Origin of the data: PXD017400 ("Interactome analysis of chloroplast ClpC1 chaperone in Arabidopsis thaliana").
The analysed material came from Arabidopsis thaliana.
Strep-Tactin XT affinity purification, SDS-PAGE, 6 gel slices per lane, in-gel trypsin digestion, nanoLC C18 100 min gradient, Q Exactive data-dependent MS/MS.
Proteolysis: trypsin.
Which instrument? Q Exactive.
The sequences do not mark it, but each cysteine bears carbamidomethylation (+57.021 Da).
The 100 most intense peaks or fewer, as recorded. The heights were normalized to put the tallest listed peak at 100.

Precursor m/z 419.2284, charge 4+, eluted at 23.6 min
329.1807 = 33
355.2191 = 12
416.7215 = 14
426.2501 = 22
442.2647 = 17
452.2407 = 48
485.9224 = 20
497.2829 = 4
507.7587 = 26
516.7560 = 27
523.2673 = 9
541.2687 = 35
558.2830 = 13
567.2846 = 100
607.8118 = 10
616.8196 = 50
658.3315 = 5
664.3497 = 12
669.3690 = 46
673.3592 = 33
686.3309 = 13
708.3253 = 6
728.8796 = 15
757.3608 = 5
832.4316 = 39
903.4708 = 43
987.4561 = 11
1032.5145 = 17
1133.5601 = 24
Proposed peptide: LSQLVTEAYKDAHAK 99%
Modified residues: none
Formula: C74H120N20O24
Error: +3.6 ppm
Bonds covered: 10 of 14
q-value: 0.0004
Neutral mass: 1672.884 Da
Order not fixed by the main ion series: L1-Q3, A12-H13, A14-K15
Interpreted peaks: b3 (329.1807) | y7 2+ (416.7215) | y4 (426.2501) | b4 (442.2647) | y8 2+ (452.2407) | y9-H2O 2+ (507.7587) | y9 2+ (516.7560) | y5-H2O (523.2673) | y5 (541.2687) | y10-H2O 2+ (558.2830) | y10 2+ (567.2846) | y11-H2O 2+ (607.8118) | y11 2+ (616.8196) | y12-H2O 2+ (664.3497) | y6 (669.3690) | y12 2+ (673.3592) | b13 2+ (728.8796) | y7 (832.4316) | y8 (903.4708) | y9 (1032.5145) | y10 (1133.5601)